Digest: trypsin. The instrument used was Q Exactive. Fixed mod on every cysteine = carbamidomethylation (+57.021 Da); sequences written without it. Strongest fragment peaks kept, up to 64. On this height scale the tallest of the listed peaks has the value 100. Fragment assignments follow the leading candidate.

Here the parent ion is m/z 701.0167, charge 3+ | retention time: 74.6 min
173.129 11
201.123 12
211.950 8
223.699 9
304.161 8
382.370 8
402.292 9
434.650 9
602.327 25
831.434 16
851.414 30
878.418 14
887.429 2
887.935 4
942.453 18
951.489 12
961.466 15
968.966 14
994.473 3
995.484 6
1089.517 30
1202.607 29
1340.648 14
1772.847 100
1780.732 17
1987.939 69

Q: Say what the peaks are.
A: 304.161 [y2 +ER], 602.327 [y5 +GQI], 831.434 [y7 +TQ], 1089.517 [y9 +EE], 1202.607 [y10 +L], 851.414 [y14 2+], 1772.847 [y15 +A], 1987.939 [y17 +SQ], 994.473 [y17 2+], 201.123 [b2 +LS], 942.453 [y8-H2O], 878.418 [y15-NH3 2+], 995.484 [b9-NH3], 173.129 [a2]

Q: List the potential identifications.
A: LSQAFQSHLEETQGQIER (very high, 99%)

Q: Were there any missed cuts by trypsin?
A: Missed cleavages: none.

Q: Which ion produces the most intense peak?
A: m/z 1772.847: y15, the last 15 residues (AFQSHLEETQGQIER), charge 1+.

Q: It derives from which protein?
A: Cytoplasmic protein (yciF, A0A0F6B221, Salmonella typhimurium), residues 40 to 57; number of other genes with the same peptide: 12.

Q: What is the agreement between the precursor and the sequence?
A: +2.2 ppm, based on a calculated m/z of 701.0151.